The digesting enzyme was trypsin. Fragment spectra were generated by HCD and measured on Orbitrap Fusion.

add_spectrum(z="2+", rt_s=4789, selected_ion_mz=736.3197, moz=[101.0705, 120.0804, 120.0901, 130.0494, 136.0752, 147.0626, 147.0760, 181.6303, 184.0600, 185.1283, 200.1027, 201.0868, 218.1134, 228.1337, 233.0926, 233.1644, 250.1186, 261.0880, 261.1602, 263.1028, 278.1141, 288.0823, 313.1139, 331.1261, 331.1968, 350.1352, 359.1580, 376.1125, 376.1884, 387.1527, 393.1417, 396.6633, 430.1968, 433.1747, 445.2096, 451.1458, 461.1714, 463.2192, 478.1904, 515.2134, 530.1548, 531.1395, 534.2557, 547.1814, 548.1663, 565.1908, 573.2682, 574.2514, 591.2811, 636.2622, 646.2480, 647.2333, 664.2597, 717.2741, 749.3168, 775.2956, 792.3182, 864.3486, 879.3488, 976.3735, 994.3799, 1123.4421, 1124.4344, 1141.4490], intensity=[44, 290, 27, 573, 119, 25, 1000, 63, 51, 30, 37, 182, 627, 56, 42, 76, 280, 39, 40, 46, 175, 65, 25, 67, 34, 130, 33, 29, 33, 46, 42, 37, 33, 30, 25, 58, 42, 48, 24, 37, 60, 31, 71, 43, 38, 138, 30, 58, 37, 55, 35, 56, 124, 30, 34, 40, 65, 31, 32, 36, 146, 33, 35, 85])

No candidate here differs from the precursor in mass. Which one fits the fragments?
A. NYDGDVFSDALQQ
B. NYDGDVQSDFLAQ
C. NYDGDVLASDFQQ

NYDGDVQSDFLAQ (B).

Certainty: very high, 99%
Labelled peaks: 101.0705 -> imm. Q, 120.0804 -> imm. F, 130.0494 -> y1-NH3+, 136.0752 -> imm. Y, 147.0760 -> y1+, 185.1283 -> int. LA, 200.1027 -> y2-H2O+, 201.0868 -> y2-NH3+, 218.1134 -> y2+, 228.1337 -> int. VQ, 233.1644 -> int. FL-CO, 250.1186 -> a2+, 261.0880 -> b2-NH3+, 261.1602 -> int. FL, 263.1028 -> int. DF, 278.1141 -> b2+, 288.0823 -> int. DGD, 313.1139 -> int. QSD-H2O, 331.1261 -> int. QSD, 331.1968 -> y3+, 350.1352 -> int. SDF, 376.1125 -> b3-NH3+, 376.1884 -> int. DFL, 387.1527 -> int. DGDV, 393.1417 -> b3+, 430.1968 -> int. DVQS, 451.1458 -> int. YDGD, 463.2192 -> int. SDFL, 547.1814 -> b5-H2O+, 548.1663 -> b5-NH3+, 565.1908 -> b5+, 636.2622 -> a6+, 646.2480 -> b6-H2O+, 647.2333 -> b6-NH3+, 664.2597 -> b6+, 775.2956 -> b7-NH3+, 792.3182 -> b7+, 879.3488 -> b8+, 976.3735 -> b9-H2O+, 994.3799 -> b9+, 1123.4421 -> b10-H2O+, 1141.4490 -> b10+